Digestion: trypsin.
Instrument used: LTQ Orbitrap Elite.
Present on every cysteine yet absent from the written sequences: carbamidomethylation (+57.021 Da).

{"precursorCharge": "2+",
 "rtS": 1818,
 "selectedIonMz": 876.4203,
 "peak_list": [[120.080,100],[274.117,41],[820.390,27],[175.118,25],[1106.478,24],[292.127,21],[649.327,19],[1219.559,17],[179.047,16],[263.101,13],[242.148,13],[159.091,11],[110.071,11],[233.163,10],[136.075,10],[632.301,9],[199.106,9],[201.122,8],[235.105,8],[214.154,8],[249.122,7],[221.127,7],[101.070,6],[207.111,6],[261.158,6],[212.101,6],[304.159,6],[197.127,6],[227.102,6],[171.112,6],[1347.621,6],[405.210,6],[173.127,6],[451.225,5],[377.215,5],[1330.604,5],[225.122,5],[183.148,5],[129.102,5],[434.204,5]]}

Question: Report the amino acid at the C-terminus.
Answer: Arginine [R].

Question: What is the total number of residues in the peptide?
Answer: It contains 16 residues.

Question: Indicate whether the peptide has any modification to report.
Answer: No reportable modification.

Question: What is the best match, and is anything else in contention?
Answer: GSFLQLGNDGNPTFER - 0.99

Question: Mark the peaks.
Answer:
| m/z | ion |
|---|---|
| 120.080 | imm F |
| 274.117 | b3-H2O |
| 820.390 | y7 |
| 175.118 | y1 |
| 1106.478 | y10 |
| 292.127 | b3 |
| 649.327 | y5 |
| 1219.559 | y11 |
| 242.148 | LQ internal |
| 233.163 | FL-CO internal |
| 632.301 | y5-NH3 |
| 199.106 | PT internal |
| 235.105 | SF internal |
| 214.154 | LQ-CO internal |
| 249.122 | TF internal |
| 221.127 | TF-CO internal |
| 101.070 | imm Q |
| 207.111 | SF-CO internal |
| 261.158 | FL internal |
| 212.101 | NP internal |
| 304.159 | y2 |
| 171.112 | LG internal |
| 1347.621 | y12 |
| 405.210 | b4 |
| 451.225 | y3 |
| 377.215 | a4 |
| 1330.604 | y12-NH3 |
| 434.204 | y3-NH3 |